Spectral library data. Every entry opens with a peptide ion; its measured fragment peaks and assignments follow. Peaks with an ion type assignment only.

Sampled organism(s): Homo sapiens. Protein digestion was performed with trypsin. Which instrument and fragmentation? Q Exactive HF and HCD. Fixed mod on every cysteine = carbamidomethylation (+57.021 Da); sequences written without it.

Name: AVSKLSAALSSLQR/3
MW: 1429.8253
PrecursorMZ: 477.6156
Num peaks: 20
143.118 39 a2
171.113 15 b2
173.129 7 int. LS-CO
175.071 6 int. SS
175.120 26 y1
201.123 7 int. LS
216.135 11 int. SK
286.150 9 y2-NH3
303.178 13 y2
343.199 6 int. LSAA
416.262 23 y3
503.291 35 y4
572.313 8 y5-H2O
590.326 100 y5
657.390 12 b7
703.409 18 y6
710.416 6 b8-H2O
728.430 29 b8
774.445 9 y7
1045.599 7 y10
Est. probability: 0.99